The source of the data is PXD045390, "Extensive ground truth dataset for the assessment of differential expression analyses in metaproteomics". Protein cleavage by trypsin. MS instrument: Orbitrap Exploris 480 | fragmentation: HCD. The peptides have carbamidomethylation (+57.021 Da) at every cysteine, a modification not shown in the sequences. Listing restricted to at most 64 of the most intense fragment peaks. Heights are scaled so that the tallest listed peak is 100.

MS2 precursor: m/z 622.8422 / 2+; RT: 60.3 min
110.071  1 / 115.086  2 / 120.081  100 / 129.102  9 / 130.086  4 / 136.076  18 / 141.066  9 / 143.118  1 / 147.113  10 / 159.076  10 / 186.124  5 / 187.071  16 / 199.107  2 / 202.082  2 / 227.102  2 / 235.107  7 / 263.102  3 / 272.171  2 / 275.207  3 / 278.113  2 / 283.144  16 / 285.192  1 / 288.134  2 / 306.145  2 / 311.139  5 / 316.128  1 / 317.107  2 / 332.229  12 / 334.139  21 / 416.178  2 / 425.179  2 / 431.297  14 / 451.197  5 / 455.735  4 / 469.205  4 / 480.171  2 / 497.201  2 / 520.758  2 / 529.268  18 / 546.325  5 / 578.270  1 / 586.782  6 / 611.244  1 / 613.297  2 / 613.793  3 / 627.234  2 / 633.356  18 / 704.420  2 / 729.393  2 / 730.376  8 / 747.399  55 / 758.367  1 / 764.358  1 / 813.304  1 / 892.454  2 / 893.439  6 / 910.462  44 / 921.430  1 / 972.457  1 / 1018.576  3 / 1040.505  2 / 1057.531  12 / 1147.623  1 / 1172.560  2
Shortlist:
1. PENTVILETTK: 0.35
Explained peaks: 129.102 is y1-H2O | 130.086 is y1-NH3 | 147.113 is y1 | 199.107 is a2 | 227.102 is b2 | 704.420 is y6 | 1018.576 is y9 | 1147.623 is y10